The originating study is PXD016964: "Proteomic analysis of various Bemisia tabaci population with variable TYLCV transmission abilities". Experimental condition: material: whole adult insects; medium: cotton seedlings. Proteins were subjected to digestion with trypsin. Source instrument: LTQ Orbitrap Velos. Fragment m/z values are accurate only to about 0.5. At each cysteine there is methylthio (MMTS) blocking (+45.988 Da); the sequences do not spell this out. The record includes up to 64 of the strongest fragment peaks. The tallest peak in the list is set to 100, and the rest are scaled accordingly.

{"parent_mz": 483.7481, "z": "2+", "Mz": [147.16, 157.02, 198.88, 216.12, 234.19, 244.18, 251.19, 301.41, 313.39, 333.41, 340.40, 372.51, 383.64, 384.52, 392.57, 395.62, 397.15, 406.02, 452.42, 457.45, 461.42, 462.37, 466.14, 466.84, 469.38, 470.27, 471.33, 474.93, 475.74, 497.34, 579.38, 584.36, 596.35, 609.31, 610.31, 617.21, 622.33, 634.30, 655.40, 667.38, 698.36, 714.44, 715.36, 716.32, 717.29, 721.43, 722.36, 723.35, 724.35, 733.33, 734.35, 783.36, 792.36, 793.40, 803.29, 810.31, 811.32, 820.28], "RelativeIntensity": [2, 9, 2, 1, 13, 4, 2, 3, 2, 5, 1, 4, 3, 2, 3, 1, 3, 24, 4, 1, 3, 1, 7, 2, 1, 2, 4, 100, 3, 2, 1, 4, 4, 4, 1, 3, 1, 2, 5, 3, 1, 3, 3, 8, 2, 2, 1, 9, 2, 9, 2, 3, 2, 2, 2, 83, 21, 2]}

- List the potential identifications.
  GVSNEFVSK
Confidence in the match: 0.99

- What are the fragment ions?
  157.02 -> b2; 234.19 -> y2; 244.18 -> b3; 406.02 -> y7(2+); 474.93 -> precursor-H2O(2+); 609.31 -> y5; 610.31 -> y5 iso1; 617.21 -> b6-NH3; 634.30 -> b6; 715.36 -> b7-H2O; 716.32 -> b7-NH3; 717.29 -> b7-NH3 iso1; 723.35 -> y6; 724.35 -> y6 iso1; 733.33 -> b7; 734.35 -> b7 iso1; 810.31 -> y7; 811.32 -> y7 iso1; 820.28 -> b8

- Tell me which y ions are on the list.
  y2, y5, y6 and y7.

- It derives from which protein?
  Complement component 1 Q subcomponent-binding protein, mitochondrial (BEMITA_LOCUS9743, A0A9P0AIC2), residues 241 to 249; the same sequence is also encoded elsewhere (other genes: 2).

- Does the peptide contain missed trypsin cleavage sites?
  None present.

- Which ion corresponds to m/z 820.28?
  It is b8 at m/z 820.28: the first 8 residues (GVSNEFVS), charge 1+.